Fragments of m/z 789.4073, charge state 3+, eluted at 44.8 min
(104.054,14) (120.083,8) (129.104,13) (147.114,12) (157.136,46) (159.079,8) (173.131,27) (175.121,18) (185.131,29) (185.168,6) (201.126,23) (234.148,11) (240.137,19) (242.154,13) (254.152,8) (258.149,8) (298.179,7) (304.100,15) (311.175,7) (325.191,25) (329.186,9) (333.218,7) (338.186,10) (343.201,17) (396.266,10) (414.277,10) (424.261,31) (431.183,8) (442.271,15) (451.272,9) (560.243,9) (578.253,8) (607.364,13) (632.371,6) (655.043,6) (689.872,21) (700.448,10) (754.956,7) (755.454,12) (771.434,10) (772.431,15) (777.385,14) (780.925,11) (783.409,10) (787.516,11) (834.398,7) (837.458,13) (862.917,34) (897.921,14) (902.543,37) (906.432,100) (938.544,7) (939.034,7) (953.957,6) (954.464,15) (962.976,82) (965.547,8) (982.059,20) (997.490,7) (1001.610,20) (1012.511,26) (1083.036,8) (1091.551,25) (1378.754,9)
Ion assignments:
175.12,y1
338.19,y2
451.27,y3
607.36,y5
837.46,y7
965.55,y8
777.39,y14^2
834.40,y15^2
862.92,y16^2
906.43,y17^2
962.98,y18^2
1012.51,y19^2
1091.55,y21^2
185.13,b2
242.15,b3
343.20,b4
442.27,b5
897.92,y17-17^2
954.46,y18-17^2
1083.04,y21-17^2
325.19,b4-18
424.26,b5-18
157.14,a2
414.28,a5
783.41,prec-18^3
159.08,int GT
173.13,int TV-28
201.13,int TV
240.14,int GTV-18
258.15,int GTV
304.10,int GMD
104.05,M immonium
Candidate: ALGTVISGNGNNGMDKTEGVIYR
Certainty: almost certain
Mass error: +12.9 ppm; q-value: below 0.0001; Protein: Lipid II isoglutaminyl synthase (glutamine-hydrolyzing) subunit GatD (gatD, A0AB35G1G4); Residues: 173-195

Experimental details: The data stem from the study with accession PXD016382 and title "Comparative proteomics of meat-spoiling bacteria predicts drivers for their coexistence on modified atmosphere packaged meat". Sample conditions: material: bacterial cells; medium: meat simulation medium; time: exponential growth phase. For digestion, trypsin was used. MS2 spectra: HCD, acquired on Q Exactive HF-X.